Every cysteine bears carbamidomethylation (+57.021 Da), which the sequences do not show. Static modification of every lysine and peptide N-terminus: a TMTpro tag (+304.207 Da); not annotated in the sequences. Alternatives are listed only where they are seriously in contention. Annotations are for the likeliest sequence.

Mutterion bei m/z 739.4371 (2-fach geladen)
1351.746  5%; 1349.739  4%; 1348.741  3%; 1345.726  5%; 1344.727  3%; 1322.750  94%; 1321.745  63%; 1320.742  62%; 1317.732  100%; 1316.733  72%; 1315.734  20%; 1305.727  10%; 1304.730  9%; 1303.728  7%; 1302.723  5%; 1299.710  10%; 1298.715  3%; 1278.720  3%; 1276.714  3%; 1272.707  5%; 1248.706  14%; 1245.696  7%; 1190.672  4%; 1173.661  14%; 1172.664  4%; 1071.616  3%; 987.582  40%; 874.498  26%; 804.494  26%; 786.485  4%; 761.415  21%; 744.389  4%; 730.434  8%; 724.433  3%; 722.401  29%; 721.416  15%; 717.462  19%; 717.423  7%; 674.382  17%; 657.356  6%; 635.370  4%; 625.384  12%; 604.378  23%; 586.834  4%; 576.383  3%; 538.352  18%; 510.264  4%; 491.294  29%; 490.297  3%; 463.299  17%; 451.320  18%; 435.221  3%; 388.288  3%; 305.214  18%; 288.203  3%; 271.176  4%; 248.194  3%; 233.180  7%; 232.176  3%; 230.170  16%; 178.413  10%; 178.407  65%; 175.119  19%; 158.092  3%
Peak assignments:
ion	m/z
y1 +R	175.119
y2 +L	288.203
y4 +TT	490.297
y6 +PS	674.382
y7 +S	761.415
y8 +L	874.498
y9 +L	987.582
b1 +W	491.294
b2 +L	604.378
b3 +L	717.462
b4 +S	804.494
b8	1190.672
y1-NH3	158.092
y2-NH3	271.176
y6-NH3	657.356
y7-NH3	744.389
b4-H2O	786.485
b7-H2O	1071.616
b8-H2O	1172.664
a1	463.299
a2	576.383
prec-H2O(2+)	730.434
whole tag	305.214
Proposed sequence: WLLSPSTTLR (99%)
Calculated monoisotopic mass: 1476.8625 Da
Precursor mass error: -1.9 ppm
Explained intensity: 29%
Cleavages seen: 7 of 9
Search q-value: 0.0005
Protein: Protein-arginine deiminase type-2 (PADI2, Q9Y2J8)
Protein positions: 69-78
Protein's organism: Homo sapiens
Observed mass: 1476.860 Da
Residues the ladder does not order: P5-S6

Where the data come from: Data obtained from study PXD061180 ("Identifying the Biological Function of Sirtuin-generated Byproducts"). The biological material was derived from Homo sapiens. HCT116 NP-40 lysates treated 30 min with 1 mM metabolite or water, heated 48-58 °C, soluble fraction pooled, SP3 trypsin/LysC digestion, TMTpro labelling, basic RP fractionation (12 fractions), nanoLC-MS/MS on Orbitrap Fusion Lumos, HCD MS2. Recorded for this sample: strain: HCT116; material: cell lysate; extract: soluble fraction after 48-58 °C heat gradient; multiplexed treatments: water control, O-acetyl-ADP-ribose, ADP-ribose, nicotinamide, NAD, AMP (1 mM each). Protease used: trypsin. Tandem mass spectra were obtained on Orbitrap Fusion Lumos by means of HCD fragmentation.